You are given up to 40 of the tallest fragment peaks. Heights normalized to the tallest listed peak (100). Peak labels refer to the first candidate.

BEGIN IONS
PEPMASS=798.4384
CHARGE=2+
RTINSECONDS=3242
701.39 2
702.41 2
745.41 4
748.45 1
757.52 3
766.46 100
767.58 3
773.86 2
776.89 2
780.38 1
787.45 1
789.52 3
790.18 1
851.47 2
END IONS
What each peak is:
b(5) 745.41
precursor-18(2+) 789.52
Top hit: (+229.16)-ELTGDM(+15.99)QLSK(+229.16) (prob. 60%)

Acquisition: Sampled organism(s): Homo sapiens. Experimental condition: fraction: 18. The sample was digested using trypsin. These are CID spectra acquired on Orbitrap Fusion Lumos. Fragment masses are of low resolution, good to about 0.5 m/z.